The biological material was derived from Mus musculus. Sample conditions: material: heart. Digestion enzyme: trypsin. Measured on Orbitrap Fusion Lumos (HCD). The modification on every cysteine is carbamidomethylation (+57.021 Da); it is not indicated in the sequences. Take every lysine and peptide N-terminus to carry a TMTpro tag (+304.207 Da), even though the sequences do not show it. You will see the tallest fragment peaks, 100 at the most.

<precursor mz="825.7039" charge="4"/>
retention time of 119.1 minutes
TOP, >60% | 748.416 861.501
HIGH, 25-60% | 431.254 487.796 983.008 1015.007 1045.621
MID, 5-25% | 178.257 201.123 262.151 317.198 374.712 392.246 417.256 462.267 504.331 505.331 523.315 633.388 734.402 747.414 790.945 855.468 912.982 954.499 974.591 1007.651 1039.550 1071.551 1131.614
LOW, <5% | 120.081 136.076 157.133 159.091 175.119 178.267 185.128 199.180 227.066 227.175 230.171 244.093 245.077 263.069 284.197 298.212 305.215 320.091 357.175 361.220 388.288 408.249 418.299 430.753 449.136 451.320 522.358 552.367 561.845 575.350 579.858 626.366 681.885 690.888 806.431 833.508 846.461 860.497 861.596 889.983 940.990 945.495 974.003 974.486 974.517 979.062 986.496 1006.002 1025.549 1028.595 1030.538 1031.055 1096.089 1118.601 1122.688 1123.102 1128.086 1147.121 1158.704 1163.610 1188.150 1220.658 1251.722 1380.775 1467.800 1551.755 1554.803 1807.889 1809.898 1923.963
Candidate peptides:
1. SLQDIIAILGM(ox)DELSEEDKLTVSR: 99%
Modifications: oxidation on M11 | Molecular formula: C130[13C]14H245N31[15N]4O49S | Intensity explained: 71% | Backbone bonds with an ion: 23 of 23 | Protein: ATP synthase F(1) complex catalytic subunit beta, mitochondrial (Atp5f1b, P56480) | Protein positions: 433-456 | Measured neutral mass: 3298.786 Da
Matched peaks: y1 175.12 | y2 262.15 | y3 361.22 | y4 462.27 | y5 575.35 | y6 1007.65 | y6++ 504.33 | y7 1122.69 | y7++ 561.85 | y8 1251.72 | y8++ 626.37 | y9 1380.78 | y9++ 690.89 | y10 1467.80 | y10++ 734.40 | y11++ 790.95 | y12++ 855.47 | y13++ 912.98 | y14++ 986.50 | y15++ 1015.01 | y16++ 1071.55 | y17++ 1128.09 | y18++ 1163.61 | b1 392.25 | b2 505.33 | b3 633.39 | b4 748.42 | b5 861.50 | b6 974.59 | b7 1045.62 | b8 1158.70 | y9-H2O++ 681.89 | y12-H2O++ 846.46 | y14-CH4SO++ 954.50 | y15-CH4SO++ 983.01 | y15-H2O++ 1006.00 | y16-CH4SO++ 1039.55 | y17-CH4SO++ 1096.09 | y18-CH4SO++ 1131.61 | b7-NH3 1028.60 | a5 833.51 | int. IA-CO 157.13 | int. IA 185.13 | int. II-CO 199.18 | int. LS 201.12 | int. DE-H2O 227.07 | int. II 227.18 | int. QD 244.09 | int. DE 245.08 | int. M(ox)D 263.07 | int. ILG 284.20 | int. IIA 298.21 | int. GM(ox)D 320.09 | int. LQD 357.18 | int. GM(ox)DE 449.14 | intact tag 305.22